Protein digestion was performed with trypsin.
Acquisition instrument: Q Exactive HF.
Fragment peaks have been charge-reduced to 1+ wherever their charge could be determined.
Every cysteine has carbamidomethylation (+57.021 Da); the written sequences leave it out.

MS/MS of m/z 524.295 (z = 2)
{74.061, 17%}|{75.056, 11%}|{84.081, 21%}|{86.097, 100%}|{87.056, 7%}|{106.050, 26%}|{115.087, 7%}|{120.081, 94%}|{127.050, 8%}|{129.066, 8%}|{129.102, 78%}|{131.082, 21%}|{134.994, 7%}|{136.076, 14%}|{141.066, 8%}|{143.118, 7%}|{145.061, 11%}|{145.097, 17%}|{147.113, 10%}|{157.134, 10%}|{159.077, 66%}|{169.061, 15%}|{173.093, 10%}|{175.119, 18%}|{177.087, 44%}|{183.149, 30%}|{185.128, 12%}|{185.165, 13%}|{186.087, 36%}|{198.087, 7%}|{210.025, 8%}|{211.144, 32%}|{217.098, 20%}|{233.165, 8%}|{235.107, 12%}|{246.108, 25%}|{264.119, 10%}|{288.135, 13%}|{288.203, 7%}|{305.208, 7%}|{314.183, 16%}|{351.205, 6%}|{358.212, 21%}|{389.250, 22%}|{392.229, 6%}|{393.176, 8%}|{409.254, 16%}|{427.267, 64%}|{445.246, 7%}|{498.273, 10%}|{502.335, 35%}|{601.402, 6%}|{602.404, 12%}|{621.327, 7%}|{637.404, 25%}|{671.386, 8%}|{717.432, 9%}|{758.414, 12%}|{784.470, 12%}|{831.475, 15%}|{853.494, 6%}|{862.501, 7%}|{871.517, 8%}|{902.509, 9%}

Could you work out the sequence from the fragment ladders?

The precursor sits at m/z 524.295 with charge 2+, so the neutral mass is 1046.575 Da.

Start at 19.018 (water plus a proton) and follow the y series from the C-terminus:
y1 106.050: +87.032 = S
y2 177.087: +71.037 = A
y3 264.119: +87.032 = S
y? 621.327: +357.208 = a gap of unknown composition
y? 862.501: +241.174 = possibly K + L/I (order not shown)
Taking the last y ion from MH+ leaves 185.08 = possibly A + N, or G + Q (order not shown)

b series, N-terminal residue first, counted from a proton (1.007):
b2 186.087: +185.080 = possibly A + N, or G + Q (order not shown)
b3 314.183: +128.096 = K
b4 427.267: +113.084 = L/I
b6 637.404: +210.137 = possibly L/I + P (order not shown)
b7 784.470: +147.066 = F
The whole peptide (MH+ - H2O) lies 245.10 above the last b ion, matching possibly M + N (order not shown)

The steps fix [185.080]KL[210.137]FSAS, where a mass stands for residues that they leave open. L is written for L/I.

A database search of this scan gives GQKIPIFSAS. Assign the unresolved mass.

185.080: GQ, 185.080 by calculation
210.137: PI, 210.137 by calculation
The peptide's calculated mass is 1046.576 Da.

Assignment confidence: almost certain
Fragment assignments: 106.050 -> y(1) | 177.087 -> y(2) | 264.119 -> y(3) | 621.327 -> y(6) | 862.501 -> y(8) | 186.087 -> b(2) | 314.183 -> b(3) | 427.267 -> b(4) | 637.404 -> b(6) | 784.470 -> b(7) | 159.077 -> y(2)-H2O | 246.108 -> y(3)-H2O | 393.176 -> y(4)-H2O | 169.061 -> b(2)-NH3 | 409.254 -> b(4)-H2O | 853.494 -> b(8)-H2O | 183.149 -> int(IP-CO) | 211.144 -> int(IP) | 217.098 -> int(FS-H2O) | 235.107 -> int(FS) | 358.212 -> int(PIF) | 445.246 -> int(PIFS) | 84.081 -> immonium K-NH3 | 86.097 -> immonium L/I | 120.081 -> immonium F